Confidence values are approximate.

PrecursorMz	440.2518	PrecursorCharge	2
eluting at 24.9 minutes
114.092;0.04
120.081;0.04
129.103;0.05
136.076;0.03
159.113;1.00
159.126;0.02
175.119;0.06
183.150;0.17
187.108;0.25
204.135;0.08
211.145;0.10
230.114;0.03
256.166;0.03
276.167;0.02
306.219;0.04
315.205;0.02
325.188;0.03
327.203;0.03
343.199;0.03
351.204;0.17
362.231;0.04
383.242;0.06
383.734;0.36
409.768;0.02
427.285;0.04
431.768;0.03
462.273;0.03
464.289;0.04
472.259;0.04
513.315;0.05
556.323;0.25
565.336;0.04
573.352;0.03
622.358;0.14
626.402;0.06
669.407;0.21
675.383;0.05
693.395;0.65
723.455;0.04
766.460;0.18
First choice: SVAGTLFGK 99%
Modified residues: none | Formula: C40H66N10O12 | Intensity explained: 56% | Order not fixed by the main ion series: S1-V2, G8-K9
Matched peaks:
120.081,imm. F
129.103,y1-H2O
159.113,a2
187.108,b2
204.135,y2
230.114,internal AGT
343.199,internal AGTL
351.204,y3
464.289,y4
565.336,y5
622.358,y6
675.383,y7-H2O
693.395,y7

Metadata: The sample was taken from Desulfofundulus sp. TPOSR. The study asks which enzymes a newly isolated thermophilic sulfate reducer uses to oxidise methanol, since its methyl transferase operon is incomplete. Cells were grown with sulfate and methanol, ethanol or lactate as electron donor, in medium with or without cobalt and vitamin B12, and whole-cell proteomes were compared by label-free quantification. Conditions of this sample: strain: TPOSR (DSM 110707); genome: GCF_011393055.1; material: cells; treatment: lactate (20 mM) as electron donor; time: mid-exponential phase. Enzyme: trypsin. The peptide ions were fragmented by HCD; the mass spectrometer was Orbitrap Exploris 480.